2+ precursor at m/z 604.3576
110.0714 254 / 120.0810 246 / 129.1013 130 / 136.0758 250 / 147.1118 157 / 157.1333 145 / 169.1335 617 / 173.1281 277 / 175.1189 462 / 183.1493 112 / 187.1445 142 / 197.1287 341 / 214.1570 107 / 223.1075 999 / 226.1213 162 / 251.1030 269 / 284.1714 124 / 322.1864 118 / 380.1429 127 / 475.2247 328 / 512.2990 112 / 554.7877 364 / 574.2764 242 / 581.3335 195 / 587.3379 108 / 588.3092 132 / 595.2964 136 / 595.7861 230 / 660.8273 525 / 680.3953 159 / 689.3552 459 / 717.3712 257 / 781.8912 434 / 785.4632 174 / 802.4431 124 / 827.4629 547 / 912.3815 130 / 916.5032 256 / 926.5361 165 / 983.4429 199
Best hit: LAPVFVYGTLK (confidence 99%)
Modified residues: none
Calculated mass: 1206.7012 Da
Share of listed intensity explained: 20%
Source protein: Gamma-glutamylaminecyclotransferase (GGACT, Q0VFX9)
Protein positions: 26-36
Neutral mass: 1206.701 Da
Residues the ladder does not order: L1-A2, Y7-L10
Ions assigned:
110.0714 254 "unknown" / 120.0810 246 "F immonium" / 129.1013 130 "y(1)-H2O" / 136.0758 250 "Y immonium" / 147.1118 157 "y(1)" / 157.1333 145 "a(2)" / 169.1335 617 "unknown" / 173.1281 277 "unknown" / 175.1189 462 "unknown" / 183.1493 112 "unknown" / 187.1445 142 "unknown" / 197.1287 341 "unknown" / 214.1570 107 "unknown" / 223.1075 999 "unknown" / 226.1213 162 "unknown" / 251.1030 269 "unknown" / 284.1714 124 "unknown" / 322.1864 118 "unknown" / 380.1429 127 "unknown" / 475.2247 328 "unknown" / 512.2990 112 "y(9)^2" / 554.7877 364 "unknown" / 574.2764 242 "unknown" / 581.3335 195 "y(5)" / 587.3379 108 "unknown" / 588.3092 132 "unknown" / 595.2964 136 "unknown" / 595.7861 230 "unknown" / 660.8273 525 "unknown" / 680.3953 159 "y(6)" / 689.3552 459 "unknown" / 717.3712 257 "unknown" / 781.8912 434 "unknown" / 785.4632 174 "unknown" / 802.4431 124 "unknown" / 827.4629 547 "y(7)" / 912.3815 130 "unknown" / 916.5032 256 "unknown" / 926.5361 165 "y(8)" / 983.4429 199 "unknown"

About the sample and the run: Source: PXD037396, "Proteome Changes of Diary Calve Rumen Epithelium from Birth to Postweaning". Sample from Bos taurus. Experimental condition: strain: Holstein; material: rumen epithelium. Proteolysis: trypsin. MS2 spectra: HCD, acquired on Q Exactive HF.